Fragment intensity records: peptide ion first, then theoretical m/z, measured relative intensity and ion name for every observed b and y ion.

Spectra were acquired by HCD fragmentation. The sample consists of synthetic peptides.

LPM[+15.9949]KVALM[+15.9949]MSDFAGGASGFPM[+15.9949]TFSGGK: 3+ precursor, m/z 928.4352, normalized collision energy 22
211.14	10	b2
261.16	7	y3
348.19	22	y4
420.70	27	y8++
494.23	5	y9++
495.26	9	y5
524.27	5	b9++
566.26	10	y11++
596.30	8	y6
601.78	6	y12++
625.30	20	b11++
630.29	5	y13++
656.38	7	b6
658.80	8	y14++
694.32	6	y15++
698.84	26	b12++
734.36	32	b13++
743.34	5	y7
762.87	14	b14++
767.85	6	y16++
791.38	21	b15++
826.90	31	b16++
840.39	100	y8
870.41	27	b17++
898.92	14	b18++
972.46	35	b19++
987.46	14	y9
1044.48	36	y10
1131.51	47	y11
1202.55	11	y12
1259.57	13	y13
1316.59	38	y14
1387.63	10	y15
1467.70	6	b13

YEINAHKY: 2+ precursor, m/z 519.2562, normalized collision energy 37
182.08	13	y1
293.11	100	b2
310.18	56	y2
316.66	3	y5++
373.20	4	y6++
406.20	6	b3
428.72	11	b7++
437.72	3	y7++
447.24	66	y3
518.27	23	y4
520.24	8	b4
591.28	2	b5
632.32	43	y5
728.34	16	b6
745.40	55	y6
856.43	11	b7
874.44	27	y7

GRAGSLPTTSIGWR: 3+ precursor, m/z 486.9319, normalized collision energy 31
175.12	7	y1
214.13	1	b2
266.16	2	y4++
271.66	1	b6++
320.18	11	b7++
342.19	1	b4
361.20	5	y2
370.71	4	b8++
418.22	53	y3
429.22	24	b5
459.25	9	y8++
531.30	27	y4
542.30	100	b6
618.34	49	y5
701.38	3	y13++
719.38	40	y6
740.40	9	b8
820.43	24	y7
841.45	1	b9
917.48	8	y8
928.48	4	b10

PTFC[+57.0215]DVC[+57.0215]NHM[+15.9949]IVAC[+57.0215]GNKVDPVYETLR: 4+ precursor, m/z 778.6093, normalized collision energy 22
175.12	6	y1
199.11	38	b2
346.18	6	b3
389.25	2	y3
439.24	22	y7++
496.76	3	y8++
506.21	5	b4
566.22	11	b9++
610.34	4	y10++
621.23	12	b5
639.74	21	b10++
674.29	3	b17+++
681.36	12	y5
696.28	16	b11++
706.69	8	y18+++
707.31	49	b18+++
744.70	5	y19+++
745.65	100	b19+++
745.81	16	b12++
775.89	7	y13++
781.33	6	b13++
798.05	10	y20+++
811.03	7	b21+++
811.40	18	y14++
831.07	20	y21+++
860.94	19	y15++
869.41	10	y22+++
877.48	66	y7
917.48	15	y16++
922.75	19	y23+++
971.78	52	y24+++
991.00	9	y17++
992.50	29	y8
1005.46	28	y25+++
1091.57	13	y9
1117.98	5	b19++

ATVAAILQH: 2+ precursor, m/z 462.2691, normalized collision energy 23
156.08	13	y1
173.09	26	b2
272.16	13	b3
284.14	7	y2
291.17	1	y5++
326.69	1	y6++
343.20	19	b4
376.23	32	y7++
397.22	21	y3
414.23	9	b5
426.75	5	y8++
510.30	32	y4
527.32	5	b6
581.34	68	y5
640.40	1	b7
652.38	100	y6
751.45	52	y7
768.46	1	b8
852.49	1	y8

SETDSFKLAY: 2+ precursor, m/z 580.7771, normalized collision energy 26
182.08	68	y1
217.08	100	b2
253.12	21	y2
318.13	13	b3
366.20	2	y3
398.18	1	b7++
433.16	7	b4
454.72	3	b8++
472.74	9	y8++
490.24	3	b9++
494.30	12	y4
520.19	5	b5
641.37	12	y5
667.26	5	b6
728.40	25	y6
795.35	6	b7
843.42	25	y7
908.44	22	b8
944.47	68	y8
979.47	37	b9
1073.52	1	y9